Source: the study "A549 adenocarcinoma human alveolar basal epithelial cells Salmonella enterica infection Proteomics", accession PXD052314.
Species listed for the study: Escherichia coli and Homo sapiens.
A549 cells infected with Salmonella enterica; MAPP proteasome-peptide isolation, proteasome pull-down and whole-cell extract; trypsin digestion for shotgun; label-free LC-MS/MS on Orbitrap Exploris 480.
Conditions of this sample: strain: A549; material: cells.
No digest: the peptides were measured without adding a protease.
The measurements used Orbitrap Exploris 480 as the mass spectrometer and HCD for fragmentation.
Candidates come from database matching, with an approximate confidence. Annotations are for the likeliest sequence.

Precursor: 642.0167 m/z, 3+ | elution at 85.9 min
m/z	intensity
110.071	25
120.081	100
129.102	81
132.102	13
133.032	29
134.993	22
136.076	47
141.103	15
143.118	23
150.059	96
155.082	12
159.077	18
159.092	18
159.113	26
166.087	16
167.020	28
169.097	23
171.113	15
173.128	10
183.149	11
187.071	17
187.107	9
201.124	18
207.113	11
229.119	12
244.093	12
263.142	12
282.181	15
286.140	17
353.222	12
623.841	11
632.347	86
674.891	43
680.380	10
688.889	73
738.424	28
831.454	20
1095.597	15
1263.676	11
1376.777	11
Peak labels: y1 = 150.06 | y2 = 263.14 | b2 = 169.10 | b3 = 282.18 | b4 = 353.22 | b12 = 1263.68 | b12^2 = 632.35 | b13 = 1376.78 | b13^2 = 688.89 | b14^2 = 738.42 | b16^2 = 831.45 | b13-NH3^2 = 680.38 | a2 = 141.10 | int(GI-CO) = 143.12 | int(EG-CO) = 159.08 | int(GI) = 171.11 | int(EG) = 187.07 | int(VE-CO) = 201.12 | int(VE) = 229.12 | int(VEG) = 286.14 | immonium H = 110.07 | immonium F = 120.08
Interpretation: APLAKVIHDNFGIVEGLM (prob. 90%)
Chemical formula: C88H142N22O24S
Calculated monoisotopic mass: 1923.0288 Da
Explained intensity: 61%
Bond coverage: 8 of 17
From protein: Glyceraldehyde-3-phosphate dehydrogenase (GAPDH, P04406)
Position in protein: 158-175
Taxon: Homo sapiens
Precursor neutral mass: 1923.028 Da
Order not shown by the fragments: A1-P2, K5-G12, E15-G16